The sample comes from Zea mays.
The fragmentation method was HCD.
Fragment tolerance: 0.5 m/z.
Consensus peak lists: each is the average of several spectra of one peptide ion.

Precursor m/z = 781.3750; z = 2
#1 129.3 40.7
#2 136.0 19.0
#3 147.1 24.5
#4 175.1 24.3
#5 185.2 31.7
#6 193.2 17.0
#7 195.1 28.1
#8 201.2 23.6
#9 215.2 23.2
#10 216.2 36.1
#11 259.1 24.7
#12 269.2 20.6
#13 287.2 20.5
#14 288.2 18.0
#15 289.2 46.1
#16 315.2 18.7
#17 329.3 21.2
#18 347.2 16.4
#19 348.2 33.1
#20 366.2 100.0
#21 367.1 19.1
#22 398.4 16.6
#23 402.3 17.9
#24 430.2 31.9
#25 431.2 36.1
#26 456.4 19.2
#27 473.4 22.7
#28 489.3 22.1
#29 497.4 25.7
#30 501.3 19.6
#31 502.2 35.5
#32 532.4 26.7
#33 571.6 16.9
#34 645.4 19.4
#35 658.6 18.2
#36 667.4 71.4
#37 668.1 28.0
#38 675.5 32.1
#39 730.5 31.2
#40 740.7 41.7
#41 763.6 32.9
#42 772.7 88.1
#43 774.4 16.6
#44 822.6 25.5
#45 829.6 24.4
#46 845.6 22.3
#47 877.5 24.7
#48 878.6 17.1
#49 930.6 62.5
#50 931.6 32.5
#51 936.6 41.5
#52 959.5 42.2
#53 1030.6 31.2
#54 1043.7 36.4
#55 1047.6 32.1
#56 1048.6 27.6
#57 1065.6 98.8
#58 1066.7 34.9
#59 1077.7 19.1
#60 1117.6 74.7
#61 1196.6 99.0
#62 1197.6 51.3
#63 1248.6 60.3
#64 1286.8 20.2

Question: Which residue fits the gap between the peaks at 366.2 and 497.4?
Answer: The two peaks differ by 131.2; this matches methionine (M), residue mass 131.0.

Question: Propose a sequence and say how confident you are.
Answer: DIHMENFSVTVGGR (prob. 99%)

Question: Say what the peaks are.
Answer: y1 175.1, a2 201.2, y2-NH3 215.2, y3 289.2, y7-H2O++ 329.3, b3-H2O 348.2, b3 366.2, b3 isotope 367.1, y5 489.3, b4 497.4, y12++ 667.4, y7 675.5, precursor-H2O++ 772.7, y8 822.6, y9 936.6, y10 1065.6, y10 isotope 1066.7, y11 1196.6, y11 isotope 1197.6